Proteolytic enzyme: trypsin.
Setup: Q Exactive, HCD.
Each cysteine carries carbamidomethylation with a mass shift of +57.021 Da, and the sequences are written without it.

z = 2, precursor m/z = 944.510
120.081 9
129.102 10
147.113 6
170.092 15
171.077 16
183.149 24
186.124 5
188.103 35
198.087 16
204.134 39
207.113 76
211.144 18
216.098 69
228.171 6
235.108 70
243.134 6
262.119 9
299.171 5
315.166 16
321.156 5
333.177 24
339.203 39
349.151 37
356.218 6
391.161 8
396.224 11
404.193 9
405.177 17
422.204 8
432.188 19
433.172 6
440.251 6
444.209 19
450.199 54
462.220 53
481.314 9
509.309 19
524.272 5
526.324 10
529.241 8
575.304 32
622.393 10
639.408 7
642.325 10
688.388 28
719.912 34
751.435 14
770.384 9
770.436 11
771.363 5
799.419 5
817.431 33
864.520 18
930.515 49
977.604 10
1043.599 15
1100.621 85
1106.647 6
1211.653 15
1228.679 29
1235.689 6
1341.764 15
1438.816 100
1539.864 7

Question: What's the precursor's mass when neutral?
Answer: Neutral mass = 2 × (m/z − 1.00728) = 1887.005 Da.

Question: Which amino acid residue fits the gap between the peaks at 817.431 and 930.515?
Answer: The observed gap, 113.084, agrees with the residue mass of leucine or isoleucine (L/I), 113.084.

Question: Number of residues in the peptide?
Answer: It contains 17 residues.

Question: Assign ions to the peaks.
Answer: 147.11 = y(1) +K, 204.13 = y(2) +G, 333.18 = y(3) +E, 462.22 = y(4) +E, 575.30 = y(5) +I, 688.39 = y(6) +L, 817.43 = y(7) +E, 930.52 = y(8) +I, 1043.60 = y(9) +I, 1100.62 = y(10) +G, 1228.68 = y(11) +Q, 1341.76 = y(12) +L, 1438.82 = y(13) +P, 719.91 = y(13)(2+), 1539.86 = y(14) +T, 770.44 = y(14)(2+), 235.11 = b(2) +SF, 349.15 = b(3) +N, 450.20 = b(4) +T, 129.10 = y(1)-H2O, 186.12 = y(2)-H2O, 315.17 = y(3)-H2O, 444.21 = y(4)-H2O, 799.42 = y(7)-H2O, 1211.65 = y(11)-NH3, 432.19 = b(4)-H2O, 433.17 = b(4)-NH3, 529.24 = b(5)-H2O, 642.33 = b(6)-H2O, 770.38 = b(7)-H2O, 771.36 = b(7)-NH3, 207.11 = a(2), 321.16 = a(3), 422.20 = a(4), 183.15 = PL-CO internal, 188.10 = NT-CO internal, 198.09 = NT-H2O internal, 211.14 = PL internal, 216.10 = NT internal, 243.13 = IE internal, 262.12 = FN internal, 299.17 = LQG internal, 339.20 = PLQ internal, 356.22 = IIE internal, 396.22 = PLQG internal, 440.25 = TPLQ internal, 509.31 = PLQGI internal, 622.39 = PLQGII internal, 120.08 = imm(F)

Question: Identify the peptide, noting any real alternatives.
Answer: SFNTPLQGIIELIEEGK (near certain)

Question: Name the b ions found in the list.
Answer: b2, b3 and b4.

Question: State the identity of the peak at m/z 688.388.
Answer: The peak at m/z 688.388 belongs to y(6), i.e. the last 6 residues (LIEEGK), charge 1+.

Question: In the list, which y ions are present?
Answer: y1, y2, y3, y4, y5, y6, y7, y8, y9, y10, y11, y12, y13 and y14.

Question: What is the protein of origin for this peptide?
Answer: Cytochrome bd-I oxidase subunit I (cydA, A0A378K6Z5), residues 302 to 318 (not unique: other genes encoding it, 5).